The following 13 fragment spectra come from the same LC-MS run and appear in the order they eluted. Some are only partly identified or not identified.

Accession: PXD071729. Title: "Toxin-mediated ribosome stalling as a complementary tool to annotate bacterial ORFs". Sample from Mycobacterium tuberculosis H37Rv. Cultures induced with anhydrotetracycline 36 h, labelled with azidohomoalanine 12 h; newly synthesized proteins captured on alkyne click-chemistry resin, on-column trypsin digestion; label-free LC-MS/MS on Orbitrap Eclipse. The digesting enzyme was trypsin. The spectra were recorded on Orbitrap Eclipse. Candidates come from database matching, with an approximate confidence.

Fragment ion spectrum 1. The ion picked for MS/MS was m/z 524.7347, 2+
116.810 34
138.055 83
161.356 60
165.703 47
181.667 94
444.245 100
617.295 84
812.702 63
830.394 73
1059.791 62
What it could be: {"AM(+15.99)AAEDPEAK": 0.60}
Ions assigned: 444.245 is y4, 830.394 is y8

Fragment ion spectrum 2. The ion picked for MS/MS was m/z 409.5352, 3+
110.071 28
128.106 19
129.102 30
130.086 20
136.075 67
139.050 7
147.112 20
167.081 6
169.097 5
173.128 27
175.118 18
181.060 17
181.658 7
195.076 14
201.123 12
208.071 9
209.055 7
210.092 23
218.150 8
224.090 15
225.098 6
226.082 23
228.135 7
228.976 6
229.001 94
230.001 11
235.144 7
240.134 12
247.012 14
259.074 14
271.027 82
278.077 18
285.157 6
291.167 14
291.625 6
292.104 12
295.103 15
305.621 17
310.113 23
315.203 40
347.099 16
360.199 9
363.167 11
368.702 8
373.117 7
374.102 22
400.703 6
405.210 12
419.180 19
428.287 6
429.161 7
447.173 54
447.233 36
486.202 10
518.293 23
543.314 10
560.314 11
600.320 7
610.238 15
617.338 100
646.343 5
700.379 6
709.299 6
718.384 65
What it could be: {"HGDHYVLNGSK": 0.99}
Precursor error: -0.2 ppm
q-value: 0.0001
Species: Mycobacterium tuberculosis
Ions assigned: 147.112 is y1, 291.167 is y3, 405.210 is y4, 518.293 is y5, 310.113 is b3, 447.173 is b4, 224.090 is b4 2+, 610.238 is b5, 305.621 is b5 2+, 709.299 is b6, 129.102 is y1-H2O, 130.086 is y1-NH3, 292.104 is b3-H2O, 429.161 is b4-H2O, 419.180 is a4, 285.157 is int(LNG), 110.071 is H immonium, 136.075 is Y immonium
Probable co-eluting peptide: VTGLSGQR/2 at m/z 409.23, with 175.118 is y1, 201.123 is b2, 360.199 is y3, 447.233 is y4, 560.314 is y5, 617.338 is y6, 718.384 is y7

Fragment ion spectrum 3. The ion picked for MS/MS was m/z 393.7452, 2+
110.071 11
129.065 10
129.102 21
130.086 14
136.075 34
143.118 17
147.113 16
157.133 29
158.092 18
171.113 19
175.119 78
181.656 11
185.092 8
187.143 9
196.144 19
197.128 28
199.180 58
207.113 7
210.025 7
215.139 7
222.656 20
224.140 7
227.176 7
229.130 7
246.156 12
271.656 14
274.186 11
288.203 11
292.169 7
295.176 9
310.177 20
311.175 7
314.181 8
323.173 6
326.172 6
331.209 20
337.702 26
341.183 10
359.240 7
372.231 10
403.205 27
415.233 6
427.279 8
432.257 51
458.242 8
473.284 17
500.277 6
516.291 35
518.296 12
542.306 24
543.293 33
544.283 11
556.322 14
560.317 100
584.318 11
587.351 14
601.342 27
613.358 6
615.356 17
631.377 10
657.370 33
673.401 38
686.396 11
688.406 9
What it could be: {"LLQTGVR": 0.99}
Precursor error: -0.1 ppm
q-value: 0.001
Species: Mycobacterium tuberculosis
Ions assigned: 175.119 is y1, 274.186 is y2, 331.209 is y3, 432.257 is y4, 560.317 is y5, 673.401 is y6, 227.176 is b2, 158.092 is y1-NH3, 314.181 is y3-NH3, 415.233 is y4-NH3, 542.306 is y5-H2O, 543.293 is y5-NH3, 271.656 is y5-H2O 2+, 199.180 is a2
Probable co-eluting peptide: VAVLGGNR/2 at m/z 393.23, with 171.113 is b2, 403.205 is y4, 516.291 is y5, 615.356 is y6, 686.396 is y7

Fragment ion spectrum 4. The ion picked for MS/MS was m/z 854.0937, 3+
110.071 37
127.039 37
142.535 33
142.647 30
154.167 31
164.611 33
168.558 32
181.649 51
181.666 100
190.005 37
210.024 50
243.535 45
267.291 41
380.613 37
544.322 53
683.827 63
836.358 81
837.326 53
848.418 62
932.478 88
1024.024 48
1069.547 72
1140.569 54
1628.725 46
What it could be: {"AYAAHSQEIALHQAHTATDAAVQR": 0.60}
Ions assigned: 544.322 is y5, 932.478 is y9, 1069.547 is y10, 1140.569 is y11, 1024.024 is y19 2+, 848.418 is precursor-NH3 3+, 110.071 is H immonium

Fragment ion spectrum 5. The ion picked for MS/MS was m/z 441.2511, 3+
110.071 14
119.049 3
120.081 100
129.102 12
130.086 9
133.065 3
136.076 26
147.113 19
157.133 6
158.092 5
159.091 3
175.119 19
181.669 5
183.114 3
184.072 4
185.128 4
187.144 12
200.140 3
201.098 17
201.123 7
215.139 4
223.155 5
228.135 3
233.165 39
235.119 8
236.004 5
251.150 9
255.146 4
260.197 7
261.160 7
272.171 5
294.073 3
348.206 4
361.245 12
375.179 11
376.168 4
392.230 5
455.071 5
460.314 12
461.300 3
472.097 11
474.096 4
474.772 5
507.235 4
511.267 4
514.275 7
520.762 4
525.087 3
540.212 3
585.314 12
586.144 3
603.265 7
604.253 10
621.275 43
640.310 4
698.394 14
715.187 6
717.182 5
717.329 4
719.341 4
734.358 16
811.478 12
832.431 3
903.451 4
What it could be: {"YPLHLIANQPR": 0.99}
Precursor error: +0.9 ppm
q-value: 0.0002
Species: Mycobacterium tuberculosis
Ions assigned: 175.119 is y1, 272.171 is y2, 514.275 is y4, 585.314 is y5, 698.394 is y6, 811.478 is y7, 474.772 is y8 2+, 511.267 is b4, 158.092 is y1-NH3, 255.146 is y2-NH3, 348.206 is int(PLH), 110.071 is H immonium, 136.076 is Y immonium

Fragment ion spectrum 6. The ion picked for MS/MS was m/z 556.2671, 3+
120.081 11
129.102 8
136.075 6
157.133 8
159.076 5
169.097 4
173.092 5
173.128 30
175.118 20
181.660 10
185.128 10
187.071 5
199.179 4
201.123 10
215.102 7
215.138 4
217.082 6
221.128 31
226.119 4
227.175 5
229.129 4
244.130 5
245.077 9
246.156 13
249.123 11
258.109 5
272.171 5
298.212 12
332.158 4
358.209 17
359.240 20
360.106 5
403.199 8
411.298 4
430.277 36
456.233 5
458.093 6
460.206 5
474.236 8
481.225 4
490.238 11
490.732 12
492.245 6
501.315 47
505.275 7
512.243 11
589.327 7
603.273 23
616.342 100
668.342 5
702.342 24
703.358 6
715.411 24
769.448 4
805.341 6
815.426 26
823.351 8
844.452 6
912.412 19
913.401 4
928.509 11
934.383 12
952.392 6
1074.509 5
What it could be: {"TFTAATDDEVDAAIAR": 0.99}
Precursor error: -3.1 ppm
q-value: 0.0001
Species: Mycobacterium tuberculosis
Ions assigned: 175.118 is y1, 246.156 is y2, 359.240 is y3, 430.277 is y4, 501.315 is y5, 616.342 is y6, 715.411 is y7, 358.209 is y7 2+, 844.452 is y8, 1074.509 is y10, 249.123 is b2, 492.245 is b5, 823.351 is b8, 952.392 is b9, 229.129 is y2-NH3, 332.158 is b3-H2O, 403.199 is b4-H2O, 474.236 is b5-H2O, 805.341 is b8-H2O, 934.383 is b9-H2O, 221.128 is a2, 157.133 is int(AI-CO), 159.076 is int(DA-CO), 173.092 is int(TA), 185.128 is int(AI), 187.071 is int(DA), 215.102 is int(VD), 217.082 is int(TD), 226.119 is int(TAA-H2O), 244.130 is int(TAA), 245.077 is int(DE), 258.109 is int(DAA), 360.106 is int(DDE), 120.081 is F immonium

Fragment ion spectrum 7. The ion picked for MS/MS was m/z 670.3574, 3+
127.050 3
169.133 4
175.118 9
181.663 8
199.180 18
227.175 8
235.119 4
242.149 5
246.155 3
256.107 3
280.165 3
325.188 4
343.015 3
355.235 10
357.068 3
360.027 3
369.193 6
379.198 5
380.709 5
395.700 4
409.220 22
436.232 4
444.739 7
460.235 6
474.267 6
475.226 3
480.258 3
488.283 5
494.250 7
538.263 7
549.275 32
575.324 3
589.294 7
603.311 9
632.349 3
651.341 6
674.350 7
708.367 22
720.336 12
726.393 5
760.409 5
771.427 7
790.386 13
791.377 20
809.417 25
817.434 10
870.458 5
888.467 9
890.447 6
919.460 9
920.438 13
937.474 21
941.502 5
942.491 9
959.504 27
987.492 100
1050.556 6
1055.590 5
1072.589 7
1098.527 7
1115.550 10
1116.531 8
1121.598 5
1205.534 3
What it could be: {"HPINLGQGAAIQTGIEYAR": 0.99}
Precursor error: +0.7 ppm
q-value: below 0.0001
Species: Mycobacterium tuberculosis
Ions assigned: 175.118 is y1, 246.155 is y2, 409.220 is y3, 538.263 is y4, 651.341 is y5, 708.367 is y6, 809.417 is y7, 937.474 is y8, 1050.556 is y9, 1121.598 is y10, 235.119 is b2, 575.324 is b5, 632.349 is b6, 760.409 is b7, 380.709 is b7 2+, 817.434 is b8, 888.467 is b9, 444.739 is b9 2+, 959.504 is b10, 480.258 is b10 2+, 1072.589 is b11, 919.460 is y8-H2O, 920.438 is y8-NH3, 460.235 is y8-H2O 2+, 870.458 is b9-H2O, 941.502 is b10-H2O, 942.491 is b10-NH3, 242.149 is int(IQ), 325.188 is int(PIN)

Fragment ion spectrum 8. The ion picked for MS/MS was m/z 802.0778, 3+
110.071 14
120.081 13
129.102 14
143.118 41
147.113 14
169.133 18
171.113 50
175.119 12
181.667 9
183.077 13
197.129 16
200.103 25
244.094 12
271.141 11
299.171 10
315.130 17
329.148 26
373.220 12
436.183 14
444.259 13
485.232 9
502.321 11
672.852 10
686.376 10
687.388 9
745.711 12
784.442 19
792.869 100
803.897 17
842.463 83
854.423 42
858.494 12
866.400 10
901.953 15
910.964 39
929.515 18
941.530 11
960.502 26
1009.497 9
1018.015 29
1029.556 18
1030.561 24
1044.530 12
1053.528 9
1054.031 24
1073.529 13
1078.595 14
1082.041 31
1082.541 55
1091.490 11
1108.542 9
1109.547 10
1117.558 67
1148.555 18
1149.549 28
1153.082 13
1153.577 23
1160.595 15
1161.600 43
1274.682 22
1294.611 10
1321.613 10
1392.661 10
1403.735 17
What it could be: {"VAAGADVLTFDHEHVPNELLEK": 0.99}
Precursor error: +1.9 ppm
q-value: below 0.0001
Species: Mycobacterium tuberculosis
Ions assigned: 147.113 is y1, 502.321 is y4, 842.463 is y7, 941.530 is y8, 1078.595 is y9, 672.852 is y11 2+, 803.897 is y13 2+, 854.423 is y14 2+, 910.964 is y15 2+, 960.502 is y16 2+, 1018.015 is y17 2+, 1053.528 is y18 2+, 1082.041 is y19 2+, 1117.558 is y20 2+, 1153.082 is y21 2+, 171.113 is b2, 299.171 is b4, 485.232 is b6, 129.102 is y1-H2O, 901.953 is y15-H2O 2+, 1009.497 is y17-NH3 2+, 1044.530 is y18-H2O 2+, 1073.529 is y19-NH3 2+, 1108.542 is y20-H2O 2+, 143.118 is a2, 169.133 is int(VP-CO), 197.129 is int(VP), 200.103 is int(AAG), 244.094 is int(NE), 271.141 is int(AAGA), 315.130 is int(AGAD), 110.071 is H immonium, 120.081 is F immonium, 1082.541 is y19 2+ isotope, 1153.577 is y21 2+ isotope

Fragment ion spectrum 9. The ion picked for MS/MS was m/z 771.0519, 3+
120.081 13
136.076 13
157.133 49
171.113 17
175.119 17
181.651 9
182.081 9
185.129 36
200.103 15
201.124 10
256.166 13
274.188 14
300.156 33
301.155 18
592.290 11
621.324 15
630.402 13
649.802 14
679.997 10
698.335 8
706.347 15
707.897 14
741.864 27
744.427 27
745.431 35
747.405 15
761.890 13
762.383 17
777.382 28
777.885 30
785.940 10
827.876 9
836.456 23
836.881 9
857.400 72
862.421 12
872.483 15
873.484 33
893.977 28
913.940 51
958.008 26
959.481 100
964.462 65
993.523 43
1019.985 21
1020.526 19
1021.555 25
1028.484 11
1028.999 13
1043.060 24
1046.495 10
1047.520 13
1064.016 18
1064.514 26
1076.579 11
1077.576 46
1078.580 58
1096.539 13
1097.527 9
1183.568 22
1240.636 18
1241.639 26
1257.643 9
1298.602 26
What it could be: {"ALAQTLC(+57.02)AAIDSHPDTELSAAR": 0.99}
Precursor error: +2.8 ppm
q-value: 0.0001
Species: Mycobacterium tuberculosis
Ions assigned: 175.119 is y1, 747.405 is y7, 862.421 is y8, 959.481 is y9, 1096.539 is y10, 1183.568 is y11, 592.290 is y11 2+, 1298.602 is y12, 649.802 is y12 2+, 706.347 is y13 2+, 741.864 is y14 2+, 777.382 is y15 2+, 857.400 is y16 2+, 913.940 is y17 2+, 964.462 is y18 2+, 1028.484 is y19 2+, 1064.016 is y20 2+, 185.129 is b2, 256.166 is b3, 1019.985 is y19-NH3 2+, 157.133 is a2, 200.103 is int(AQ), 201.124 is int(LS), 300.156 is int(AID), 777.885 is y15 2+ isotope, 1064.514 is y20 2+ isotope

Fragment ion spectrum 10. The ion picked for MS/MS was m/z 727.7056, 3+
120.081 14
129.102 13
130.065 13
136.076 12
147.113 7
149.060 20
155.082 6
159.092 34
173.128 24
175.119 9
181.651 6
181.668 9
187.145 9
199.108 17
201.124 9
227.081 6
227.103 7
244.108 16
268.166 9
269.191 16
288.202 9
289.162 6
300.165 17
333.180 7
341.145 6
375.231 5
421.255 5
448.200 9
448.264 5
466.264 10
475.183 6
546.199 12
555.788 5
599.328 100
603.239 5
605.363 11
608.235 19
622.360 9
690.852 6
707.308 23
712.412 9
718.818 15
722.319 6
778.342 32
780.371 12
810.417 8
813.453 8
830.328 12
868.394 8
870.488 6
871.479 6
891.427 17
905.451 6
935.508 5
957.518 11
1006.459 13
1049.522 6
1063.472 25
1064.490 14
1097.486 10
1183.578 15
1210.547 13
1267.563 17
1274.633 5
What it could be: {"GVPTPGLPFDDQSGTIPNVGGR": 0.90}
Precursor error: +4.0 ppm
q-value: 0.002
Species: Mycobacterium tuberculosis
Ions assigned: 175.119 is y1, 289.162 is y3, 599.328 is y6, 300.165 is y6 2+, 712.412 is y7, 813.453 is y8, 870.488 is y9, 957.518 is y10, 780.371 is y15 2+, 622.360 is b7, 1183.578 is y12-NH3, 905.451 is y18-NH3 2+, 129.102 is a2, 268.166 is int(PGL), 466.264 is int(PTPGL), 475.183 is int(PFDD), 603.239 is int(PFDDQ), 120.081 is F immonium
Probable co-eluting peptide: WGFGDLAVC(+57.02)DGEK/2 at m/z 727.32, with 147.113 is y1, 244.108 is b2, 333.180 is y3, 448.200 is b4, 608.235 is y5, 707.308 is y6, 778.342 is y7, 891.427 is y8, 1006.459 is y9, 1063.472 is y10, 1210.547 is y11, 1267.563 is y12

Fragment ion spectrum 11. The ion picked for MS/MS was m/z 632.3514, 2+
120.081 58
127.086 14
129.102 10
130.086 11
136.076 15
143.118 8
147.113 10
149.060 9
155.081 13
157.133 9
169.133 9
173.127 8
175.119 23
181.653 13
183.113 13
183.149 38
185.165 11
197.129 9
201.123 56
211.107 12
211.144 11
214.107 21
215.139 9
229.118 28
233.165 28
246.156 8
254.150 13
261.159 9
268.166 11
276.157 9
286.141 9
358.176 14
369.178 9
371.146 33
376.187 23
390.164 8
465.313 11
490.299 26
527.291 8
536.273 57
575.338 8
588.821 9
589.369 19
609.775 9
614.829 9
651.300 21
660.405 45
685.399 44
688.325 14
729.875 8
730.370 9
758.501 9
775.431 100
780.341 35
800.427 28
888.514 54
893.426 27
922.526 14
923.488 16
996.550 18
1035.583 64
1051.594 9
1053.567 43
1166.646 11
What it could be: {"EVFLDAVTTIR": 0.99}
Precursor error: +0.9 ppm
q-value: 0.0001
Species: Mycobacterium tuberculosis
Ions assigned: 175.119 is y1, 490.299 is y4, 589.369 is y5, 660.405 is y6, 775.431 is y7, 888.514 is y8, 1035.583 is y9, 229.118 is b2, 376.187 is b3, 211.107 is b2-H2O, 358.176 is b3-H2O, 201.123 is a2, 286.141 is int(DAV), 120.081 is F immonium

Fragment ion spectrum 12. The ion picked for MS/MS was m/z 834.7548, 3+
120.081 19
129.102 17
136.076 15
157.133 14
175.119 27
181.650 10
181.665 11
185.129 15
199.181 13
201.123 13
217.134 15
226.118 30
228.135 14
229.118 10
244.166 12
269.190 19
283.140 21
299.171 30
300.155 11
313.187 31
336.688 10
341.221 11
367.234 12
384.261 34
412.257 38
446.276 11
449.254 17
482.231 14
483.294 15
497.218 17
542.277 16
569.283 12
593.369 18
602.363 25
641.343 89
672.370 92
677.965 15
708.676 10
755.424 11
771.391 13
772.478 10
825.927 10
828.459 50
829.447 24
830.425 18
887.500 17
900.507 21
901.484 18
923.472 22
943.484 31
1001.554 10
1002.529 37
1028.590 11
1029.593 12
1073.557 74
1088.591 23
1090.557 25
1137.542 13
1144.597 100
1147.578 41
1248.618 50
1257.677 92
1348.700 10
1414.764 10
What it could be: {"AHGIYVPGQMTVTGFDGVPEALSR": 0.90}
Precursor error: +2.1 ppm
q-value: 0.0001
Species: Mycobacterium tuberculosis
Ions assigned: 175.119 is y1, 446.276 is y4, 672.370 is y6, 336.688 is y6 2+, 828.459 is y8, 943.484 is y9, 1090.557 is y10, 1147.578 is y11, 1248.618 is y12, 542.277 is b5, 641.343 is b6, 923.472 is b9, 1137.542 is b11-H2O, 569.283 is b11-H2O 2+, 771.391 is b15-H2O 2+, 283.140 is int(PGQ), 120.081 is F immonium, 136.076 is Y immonium

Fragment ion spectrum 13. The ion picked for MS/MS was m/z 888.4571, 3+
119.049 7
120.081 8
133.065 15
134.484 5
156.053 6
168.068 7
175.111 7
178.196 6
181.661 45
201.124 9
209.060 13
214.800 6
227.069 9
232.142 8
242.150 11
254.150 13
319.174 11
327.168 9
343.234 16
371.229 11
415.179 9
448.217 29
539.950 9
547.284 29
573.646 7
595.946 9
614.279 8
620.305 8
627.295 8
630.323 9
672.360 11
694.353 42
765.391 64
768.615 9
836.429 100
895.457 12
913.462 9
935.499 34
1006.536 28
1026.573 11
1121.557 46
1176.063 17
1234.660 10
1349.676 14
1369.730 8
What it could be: {"ISAVSVDASTLQAADLDAVAAFVESGR": 0.99}
Precursor error: +1.7 ppm
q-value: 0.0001
Species: Mycobacterium tuberculosis
Ions assigned: 232.142 is y2, 319.174 is y3, 448.217 is y4, 547.284 is y5, 694.353 is y6, 765.391 is y7, 836.429 is y8, 935.499 is y9, 1006.536 is y10, 1121.557 is y11, 1234.660 is y12, 1349.676 is y13, 201.124 is b2, 371.229 is b4, 672.360 is b7, 254.150 is b3-H2O, 913.462 is b10-H2O, 343.234 is a4, 242.150 is int(LQ), 120.081 is F immonium